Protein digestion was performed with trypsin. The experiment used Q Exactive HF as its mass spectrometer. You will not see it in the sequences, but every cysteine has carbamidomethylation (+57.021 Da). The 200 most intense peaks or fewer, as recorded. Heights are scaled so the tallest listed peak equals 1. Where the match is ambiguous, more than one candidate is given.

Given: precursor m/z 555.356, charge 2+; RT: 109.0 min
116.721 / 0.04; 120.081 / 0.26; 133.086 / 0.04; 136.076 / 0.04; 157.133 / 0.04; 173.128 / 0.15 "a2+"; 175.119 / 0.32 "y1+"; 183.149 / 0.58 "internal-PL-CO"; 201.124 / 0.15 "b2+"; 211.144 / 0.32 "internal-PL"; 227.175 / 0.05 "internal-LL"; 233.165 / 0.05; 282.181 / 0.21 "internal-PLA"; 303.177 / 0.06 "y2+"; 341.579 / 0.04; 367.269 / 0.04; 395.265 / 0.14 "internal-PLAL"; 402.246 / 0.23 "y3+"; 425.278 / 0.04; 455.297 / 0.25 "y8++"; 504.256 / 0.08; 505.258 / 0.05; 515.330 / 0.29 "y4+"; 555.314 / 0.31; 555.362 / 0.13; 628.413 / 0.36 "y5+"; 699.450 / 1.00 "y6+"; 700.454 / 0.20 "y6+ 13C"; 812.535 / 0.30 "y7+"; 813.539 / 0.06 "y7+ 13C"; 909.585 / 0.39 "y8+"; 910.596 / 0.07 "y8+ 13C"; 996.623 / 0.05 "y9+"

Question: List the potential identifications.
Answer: ISPLALLVQR (confidence 0.99)

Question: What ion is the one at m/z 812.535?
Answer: Ion: y7+. m/z: 812.535. Corresponds to the last 7 residues (LALLVQR), charge 1+.

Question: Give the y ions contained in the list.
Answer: y1, y2, y3, y4, y5, y6, y7, y8 and y9.

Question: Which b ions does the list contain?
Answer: b2.

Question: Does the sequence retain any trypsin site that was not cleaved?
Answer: It has none.